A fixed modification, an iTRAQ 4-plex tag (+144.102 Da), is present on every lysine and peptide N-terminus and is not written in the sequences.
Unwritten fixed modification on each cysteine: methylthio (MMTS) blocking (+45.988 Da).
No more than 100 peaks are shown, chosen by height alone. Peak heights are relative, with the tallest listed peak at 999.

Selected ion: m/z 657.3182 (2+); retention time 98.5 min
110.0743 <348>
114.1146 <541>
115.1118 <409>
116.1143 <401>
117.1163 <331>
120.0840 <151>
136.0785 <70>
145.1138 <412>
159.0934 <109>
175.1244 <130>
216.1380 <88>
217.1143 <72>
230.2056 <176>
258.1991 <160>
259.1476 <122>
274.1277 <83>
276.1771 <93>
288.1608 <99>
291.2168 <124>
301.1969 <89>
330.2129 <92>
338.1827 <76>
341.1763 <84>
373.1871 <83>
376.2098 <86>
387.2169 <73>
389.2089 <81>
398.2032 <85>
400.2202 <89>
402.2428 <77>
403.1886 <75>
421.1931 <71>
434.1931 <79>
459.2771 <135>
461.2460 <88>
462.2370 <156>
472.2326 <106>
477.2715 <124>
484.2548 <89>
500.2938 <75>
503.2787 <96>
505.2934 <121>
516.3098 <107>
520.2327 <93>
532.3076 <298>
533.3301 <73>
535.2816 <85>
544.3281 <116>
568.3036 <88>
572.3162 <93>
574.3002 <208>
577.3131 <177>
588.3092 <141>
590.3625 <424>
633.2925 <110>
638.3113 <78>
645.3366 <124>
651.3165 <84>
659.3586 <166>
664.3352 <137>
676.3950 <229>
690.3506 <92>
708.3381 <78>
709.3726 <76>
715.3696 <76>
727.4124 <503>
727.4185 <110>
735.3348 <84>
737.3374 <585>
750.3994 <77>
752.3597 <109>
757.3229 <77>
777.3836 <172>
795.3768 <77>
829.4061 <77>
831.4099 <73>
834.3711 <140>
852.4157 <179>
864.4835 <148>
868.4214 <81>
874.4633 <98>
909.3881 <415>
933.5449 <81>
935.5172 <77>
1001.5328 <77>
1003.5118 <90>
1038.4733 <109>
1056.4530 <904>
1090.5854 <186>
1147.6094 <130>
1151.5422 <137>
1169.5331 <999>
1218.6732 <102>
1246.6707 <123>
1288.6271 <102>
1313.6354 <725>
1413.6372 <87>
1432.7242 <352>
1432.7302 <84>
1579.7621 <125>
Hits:
1. LFGDSMGWTR (99%)
Modifications: only the fixed ones
Molecular formula: C56[13C]3H88N15[15N]O16S
Monoisotopic mass: 1312.6356 Da
Explained intensity: 34%
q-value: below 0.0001
Protein: Probable inorganic carbon transporter subunit DabA (dabA, B5ERS0)
Protein positions: 444-453
Species: Acidithiobacillus ferrooxidans
Order not fixed by the main ion series: G3-D4, T9-R10
Assigned peaks:
- 462.2370: y3
- 737.3374: y6
- 909.3881: y8
- 1056.4530: y9
- 577.3131: b4
- 664.3352: b5
- 795.3768: b6
- 852.4157: b7
- 1038.4733: b8
- 633.2925: y5-NH3
- 834.3711: y7-H2O
- 777.3836: b6-H2O
- 1313.6354: precursor
- 159.0934: imm(W)
- 114.1146: tag reporter
- 115.1118: tag reporter
- 116.1143: tag reporter
- 117.1163: tag reporter
Likely also present: AGMKPTSEGVADFLAHHGKEL [z=4] - y4 590.3625, y5 727.4185, y6 864.4835, y7 935.5172, b10 1246.6707, b12 1432.7302

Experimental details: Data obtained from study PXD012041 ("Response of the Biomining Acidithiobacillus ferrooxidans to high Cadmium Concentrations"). Sample from Acidithiobacillus ferrooxidans ATCC 53993. Recorded for this sample: strain: ATCC 53993; material: cells; itraq mix: control (114), adapted to 100 mM CdSO4 (115), 60 min shock in 75 mM CdSO4 (116). The sample was digested using trypsin. What were the spectra measured on? TripleTOF 5600.